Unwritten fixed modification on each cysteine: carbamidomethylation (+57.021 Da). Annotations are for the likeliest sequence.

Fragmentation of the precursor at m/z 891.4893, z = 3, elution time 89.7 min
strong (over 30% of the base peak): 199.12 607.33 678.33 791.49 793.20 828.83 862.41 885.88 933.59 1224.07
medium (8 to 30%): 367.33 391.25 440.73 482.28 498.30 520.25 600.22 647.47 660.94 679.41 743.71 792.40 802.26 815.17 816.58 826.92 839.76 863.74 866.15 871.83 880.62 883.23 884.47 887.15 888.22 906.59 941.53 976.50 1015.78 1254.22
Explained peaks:
- a2, 199.12
- y3, 391.25
- y4, 520.25
- y5, 607.33
- y6, 678.33
- y6 iso1, 679.41
- y7, 791.49
- y7 iso1, 792.40
- y8, 862.41
- y17-H2O++, 866.15
- parent-H2O+++, 885.88
- y9, 933.59
- b19++, 941.53
- y24++, 1224.07
Candidate sequences:
#1 IIPTSVITVKDPAFSGLAALASESER, highly likely, 90%
Modified residues: none
Chemical formula: C119H198N30O39
Precursor error: +1.1 ppm
Matched intensity: 53%
Bond coverage: 8 of 25
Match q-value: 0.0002
Observed mass: 2671.446 Da
Residues the ladder does not order: P3-L17, S24-R26

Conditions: The origin of the sample is Methylorubrum extorquens PA1. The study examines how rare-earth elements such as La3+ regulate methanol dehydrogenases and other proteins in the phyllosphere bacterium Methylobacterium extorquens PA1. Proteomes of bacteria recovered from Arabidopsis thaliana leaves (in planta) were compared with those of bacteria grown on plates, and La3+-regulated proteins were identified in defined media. Sample conditions: strain: PA1; material: bacterial cells; setting: in planta (Arabidopsis thaliana phyllosphere). The proteins underwent trypsin digestion. Instrument and fragmentation method: Orbitrap Fusion, HCD. Expect fragment mass errors of up to 0.5 m/z.